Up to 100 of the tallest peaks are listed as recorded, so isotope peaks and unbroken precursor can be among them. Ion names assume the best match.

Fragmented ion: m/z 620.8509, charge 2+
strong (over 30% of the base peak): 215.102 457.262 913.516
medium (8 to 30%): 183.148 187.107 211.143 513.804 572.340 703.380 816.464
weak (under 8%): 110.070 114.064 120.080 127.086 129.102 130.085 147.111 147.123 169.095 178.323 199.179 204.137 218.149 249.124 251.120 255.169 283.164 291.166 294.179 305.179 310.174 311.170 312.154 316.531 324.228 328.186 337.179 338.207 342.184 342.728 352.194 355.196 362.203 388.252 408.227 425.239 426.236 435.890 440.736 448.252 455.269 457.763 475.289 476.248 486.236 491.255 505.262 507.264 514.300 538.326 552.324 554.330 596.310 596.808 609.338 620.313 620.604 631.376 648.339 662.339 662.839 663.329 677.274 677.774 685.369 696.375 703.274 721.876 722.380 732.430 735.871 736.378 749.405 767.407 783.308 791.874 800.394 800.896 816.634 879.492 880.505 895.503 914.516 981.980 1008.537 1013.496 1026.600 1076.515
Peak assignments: y1-H2O 129.10 | y1-NH3 130.09 | y1 147.11 | internal-LP-CO 183.15 | a2 187.11 | internal-LP 211.14 | b2 215.10 | y2 218.15 | y3 305.18 | b3-H2O 310.17 | internal-LPI 324.23 | b3 328.19 | internal-PIM 342.18 | y7^2 352.19 | internal-PLGS 355.20 | y4 362.20 | b4 425.24 | internal-PLGSA 426.24 | y9-H2O^2 448.25 | internal-LPIM 455.27 | y9^2 457.26 | y9^2 isotope 457.76 | y5 475.29 | y10^2 513.80 | b5 538.33 | internal-PIMPL 552.32 | y6-H2O 554.33 | y6 572.34 | internal-PIMPLG 609.34 | y7-H2O 685.37 | y7 703.38 | y8 816.46 | b8 879.49 | y9-H2O 895.50 | y9 913.52 | y9 isotope 914.52 | y10 1026.60
Top candidate: DVLPIMPLGSAK (0.99)
Mass error: -2.0 ppm
Cleavages seen: 10 of 11
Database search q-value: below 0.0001
Cleavage: one end was not made by the enzyme
Order not shown by the fragments: D1-V2

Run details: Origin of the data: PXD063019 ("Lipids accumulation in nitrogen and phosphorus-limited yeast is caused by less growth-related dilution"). Species in the dataset: Yarrowia lipolytica and Rhodotorula toruloides. Sample conditions: strain: IFO0880; material: cells; method: label-free data-dependent acquisition, Orbitrap Fusion Lumos. Peptides were produced with trypsin as the protease. The data were collected using HCD fragmentation.